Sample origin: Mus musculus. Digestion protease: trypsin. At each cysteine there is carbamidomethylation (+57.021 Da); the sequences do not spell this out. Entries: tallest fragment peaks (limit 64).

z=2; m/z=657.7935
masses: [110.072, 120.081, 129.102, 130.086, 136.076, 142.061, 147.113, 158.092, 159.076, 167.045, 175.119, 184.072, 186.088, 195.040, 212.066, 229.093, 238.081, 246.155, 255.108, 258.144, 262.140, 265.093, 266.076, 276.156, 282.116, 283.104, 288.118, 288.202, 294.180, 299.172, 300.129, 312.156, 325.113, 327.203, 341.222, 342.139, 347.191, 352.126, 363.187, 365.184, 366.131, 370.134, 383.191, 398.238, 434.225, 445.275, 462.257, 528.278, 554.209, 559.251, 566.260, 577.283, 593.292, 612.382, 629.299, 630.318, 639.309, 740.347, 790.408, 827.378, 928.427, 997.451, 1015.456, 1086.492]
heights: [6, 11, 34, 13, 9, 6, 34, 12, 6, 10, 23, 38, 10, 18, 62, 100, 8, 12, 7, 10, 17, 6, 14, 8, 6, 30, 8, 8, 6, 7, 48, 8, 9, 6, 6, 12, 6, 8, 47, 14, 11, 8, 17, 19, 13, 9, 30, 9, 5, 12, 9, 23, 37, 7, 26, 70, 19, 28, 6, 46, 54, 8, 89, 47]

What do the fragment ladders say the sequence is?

For precursor m/z 657.7935 and charge 2+: neutral mass 1313.572 Da.

y series | from C-terminus | start H2O + H+ (19.018):
y1 147.113: +128.095 = K
y2 262.140: +115.027 = D
y3 363.187: +101.047 = T
y4 462.257: +99.070 = V
y5 577.283: +115.026 = D
y6 740.347: +163.064 = Y
y7 827.378: +87.031 = S
y8 928.427: +101.049 = T
y9 1015.456: +87.029 = S
y10 1086.492: +71.036 = A
The last y ion falls 228.09 short of MH+, which corresponds to perhaps M + P, or N + N (order unknown)

b ions, from the N-terminus, starting at a proton (1.007):
b2 229.093: +228.086 = perhaps M + P, or N + N (order unknown)
b3 300.129: +71.036 = A

Sequence with mass gaps: <gap 228.086>ASTSYDVTDK.

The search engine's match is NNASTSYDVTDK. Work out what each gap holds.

NN weighs 228.086, for the gap of 228.086.
Calculated mass 1313.574 Da; observed 1313.572 Da.

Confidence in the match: very strong, 99%
What each peak is:
mz,ion
147.113,y1
262.140,y2
363.187,y3
462.257,y4
577.283,y5
740.347,y6
827.378,y7
928.427,y8
1015.456,y9
1086.492,y10
229.093,b2
300.129,b3
129.102,y1-H2O
130.086,y1-NH3
997.451,y9-H2O
212.066,b2-NH3
282.116,b3-H2O
283.104,b3-NH3
370.134,b4-NH3
158.092,int NA-CO
159.076,int AS
186.088,int NA
366.131,int SYD
136.076,imm Y